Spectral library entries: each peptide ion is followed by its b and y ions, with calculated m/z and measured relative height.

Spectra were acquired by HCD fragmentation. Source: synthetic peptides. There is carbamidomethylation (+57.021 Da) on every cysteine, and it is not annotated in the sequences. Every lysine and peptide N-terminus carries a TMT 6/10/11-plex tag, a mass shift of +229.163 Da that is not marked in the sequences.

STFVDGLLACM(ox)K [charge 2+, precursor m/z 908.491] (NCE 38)
-----
- 1293.6710 5% [b(10)]
- 1251.6638 1% [y(9)]
- 1152.5955 4% [y(8)]
- 1133.6404 17% [b(9)]
- 1062.6033 27% [b(8)]
- 1037.5685 8% [y(7)]
- 949.5192 40% [b(7)]
- 836.4351 34% [b(6)]
- 779.4137 100% [b(5)]
- 754.3789 8% [y(4)]
- 683.3418 7% [y(3)]
- 664.3867 34% [b(4)]
- 565.3184 68% [b(3)]
- 523.3112 6% [y(2)]
- 418.2499 67% [b(2)]
- 376.2757 63% [y(1)]
- 317.2022 72% [b(1)]
-----

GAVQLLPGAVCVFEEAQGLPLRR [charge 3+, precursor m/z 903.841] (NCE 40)
-----
- 1898.9905 2% [y(17)]
- 1744.9163 1% [y(15)]
- 1574.8108 2% [y(13)]
- 1414.7802 2% [y(12)]
- 1394.8027 1% [b(12)]
- 1315.7117 6% [y(11)]
- 1295.7343 3% [b(11)]
- 1268.2014 3% [b(22) 2+]
- 1212.1650 2% [y(22) 2+]
- 1176.6465 3% [y(21) 2+]
- 1168.6433 4% [y(10)]
- 1135.7036 6% [b(10)]
- 1127.1123 4% [y(20) 2+]
- 1063.0830 4% [y(19) 2+]
- 1039.6007 6% [y(9)]
- 1036.6353 11% [b(9)]
- 1006.5410 8% [y(18) 2+]
- 965.5981 6% [b(8)]
- 949.9989 28% [y(17) 2+]
- 910.5581 6% [y(8)]
- 901.4725 2% [y(16) 2+]
- 872.9618 1% [y(15) 2+]
- 839.5210 2% [y(7)]
- 837.4432 3% [y(14) 2+]
- 811.5239 90% [b(6)]
- 787.9090 4% [y(13) 2+]
- 711.4624 4% [y(6)]
- 707.8937 2% [y(12) 2+]
- 698.4398 99% [b(5)]
- 658.3595 4% [y(11) 2+]
- 654.4410 3% [y(5)]
- 585.3558 100% [b(4)]
- 584.8253 2% [y(10) 2+]
- 541.3569 7% [y(4)]
- 520.3040 9% [y(9) 2+]
- 457.2972 35% [b(3)]
- 455.7827 11% [y(8) 2+]
- 420.2641 2% [y(7) 2+]
- 358.2288 26% [b(2)]
- 356.2348 2% [y(6) 2+]
- 331.2201 1% [y(2)]
- 327.7241 2% [y(5) 2+]
- 287.1917 11% [b(1)]
- 271.1821 5% [y(4) 2+]
- 175.1190 31% [y(1)]
- 120.0811 4% [Imm-F]
-----

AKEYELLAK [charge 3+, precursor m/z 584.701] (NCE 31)
-----
- 1376.8190 3% [b(8)]
- 1305.7819 4% [b(7)]
- 1192.6978 5% [b(6)]
- 1094.6295 4% [y(7)]
- 1079.6138 7% [b(5)]
- 965.5869 18% [y(6)]
- 950.5712 2% [b(4)]
- 802.5236 16% [y(5)]
- 787.5078 2% [b(3)]
- 726.4473 15% [y(8) 2+]
- 688.9131 24% [b(8) 2+]
- 673.4810 37% [y(4)]
- 653.3946 72% [b(7) 2+]
- 596.8525 84% [b(6) 2+]
- 560.3969 45% [y(3)]
- 540.3105 100% [b(5) 2+]
- 475.7892 26% [b(4) 2+]
- 447.3128 61% [y(2)]
- 394.2575 43% [b(3) 2+]
- 376.2757 25% [y(1)]
- 329.7362 8% [b(2) 2+]
- 301.2073 4% [b(1)]
-----

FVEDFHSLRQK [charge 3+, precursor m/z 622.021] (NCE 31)
-----
- 1004.5039 1% [b(6)]
- 867.4450 11% [b(5)]
- 860.5515 1% [y(5)]
- 744.4120 14% [y(10) 2+]
- 720.3766 60% [b(4)]
- 694.8778 6% [y(9) 2+]
- 680.8642 5% [b(9) 2+]
- 630.3565 8% [y(8) 2+]
- 605.3496 6% [b(3)]
- 602.8137 2% [b(8) 2+]
- 572.8431 100% [y(7) 2+]
- 546.2716 5% [b(7) 2+]
- 504.3343 8% [y(2)]
- 502.7556 4% [b(6) 2+]
- 499.3088 3% [y(6) 2+]
- 476.3070 3% [b(2)]
- 430.7794 2% [y(5) 2+]
- 387.2634 2% [y(4) 2+]
- 377.2386 10% [b(1)]
- 376.2757 8% [y(1)]
- 330.7213 1% [y(3) 2+]
-----

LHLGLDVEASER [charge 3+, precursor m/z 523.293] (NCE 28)
-----
- 1088.5582 1% [y(10)]
- 975.4742 19% [y(9)]
- 918.4527 8% [y(8)]
- 878.5297 5% [b(6)]
- 805.3687 39% [y(7)]
- 763.5027 3% [b(5)]
- 690.3417 24% [y(6)]
- 650.4187 11% [b(4)]
- 593.3973 5% [b(3)]
- 591.2733 44% [y(5)]
- 589.3425 4% [b(9) 2+]
- 553.8240 17% [b(8) 2+]
- 544.7828 4% [y(10) 2+]
- 489.3027 18% [b(7) 2+]
- 480.3132 47% [b(2)]
- 462.2307 27% [y(4)]
- 439.7685 100% [b(6) 2+]
- 391.1936 7% [y(3)]
- 382.2550 16% [b(5) 2+]
- 345.6745 2% [y(6) 2+]
- 343.2543 5% [b(1)]
- 325.7130 46% [b(4) 2+]
- 304.1616 1% [y(2)]
- 297.2023 11% [b(3) 2+]
- 240.6602 10% [b(2) 2+]
- 175.1190 5% [y(1)]
-----

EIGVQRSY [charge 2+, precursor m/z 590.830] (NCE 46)
-----
- 822.4468 14% [y(7)]
- 756.4453 11% [b(5)]
- 709.3628 8% [y(6)]
- 652.3413 2% [y(5)]
- 628.3867 31% [b(4)]
- 553.2729 4% [y(4)]
- 529.3184 100% [b(3)]
- 500.2929 2% [b(7) 2+]
- 472.2969 24% [b(2)]
- 456.7769 4% [b(6) 2+]
- 425.2143 5% [y(3)]
- 359.2128 50% [b(1)]
- 269.1132 11% [y(2)]
- 182.0812 13% [y(1)]
-----

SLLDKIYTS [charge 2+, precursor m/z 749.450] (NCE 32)
-----
- 1181.6979 19% [y(8)]
- 1128.7393 4% [b(6)]
- 1068.6139 20% [y(7)]
- 1015.6552 4% [b(5)]
- 955.5298 17% [y(6)]
- 840.5028 59% [y(5)]
- 696.9288 64% [b(8) 2+]
- 658.3973 76% [b(4)]
- 646.4049 100% [b(7) 2+]
- 564.8733 65% [b(6) 2+]
- 543.3704 15% [b(3)]
- 508.3312 39% [b(5) 2+]
- 430.2863 19% [b(2)]
- 317.2022 18% [b(1)]
-----

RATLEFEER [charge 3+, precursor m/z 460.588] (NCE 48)
-----
- 994.4840 2% [y(8)]
- 923.4469 2% [y(7)]
- 822.3992 4% [y(6)]
- 800.4828 9% [b(5)]
- 709.3151 11% [y(5)]
- 671.4402 4% [b(4)]
- 580.2725 19% [y(4)]
- 558.3561 4% [b(3)]
- 474.2792 4% [b(6) 2+]
- 457.3084 2% [b(2)]
- 433.2041 16% [y(3)]
- 400.7450 43% [b(5) 2+]
- 386.2713 6% [b(1)]
- 355.1612 3% [y(5) 2+]
- 336.2237 10% [b(4) 2+]
- 304.1616 68% [y(2)]
- 279.6817 15% [b(3) 2+]
- 229.1579 3% [b(2) 2+]
- 193.6393 35% [b(1) 2+]
- 175.1190 100% [y(1)]
-----

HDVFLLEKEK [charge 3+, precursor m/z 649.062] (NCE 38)
-----
- 1578.9507 3% [y(9)]
- 1364.8553 7% [y(7)]
- 1217.7870 7% [y(6)]
- 1104.7029 13% [y(5)]
- 1083.6036 10% [b(7)]
- 991.6188 16% [y(4)]
- 954.5610 11% [b(6)]
- 862.5762 13% [y(3)]
- 841.4769 20% [b(5)]
- 789.9790 34% [y(9) 2+]
- 785.4557 10% [b(9) 2+]
- 732.4655 42% [y(8) 2+]
- 728.3929 29% [b(4)]
- 720.9344 9% [b(8) 2+]
- 682.9313 26% [y(7) 2+]
- 609.3971 17% [y(6) 2+]
- 581.3245 38% [b(3)]
- 552.8551 20% [y(5) 2+]
- 505.3183 24% [y(2)]
- 496.3130 14% [y(4) 2+]
- 482.2561 100% [b(2)]
- 431.7917 30% [y(3) 2+]
- 421.2421 1% [b(5) 2+]
- 376.2757 53% [y(1)]
- 367.2291 41% [b(1)]
- 364.7001 6% [b(4) 2+]
- 291.1659 3% [b(3) 2+]
- 241.6317 2% [b(2) 2+]
- 184.1182 3% [b(1) 2+]
-----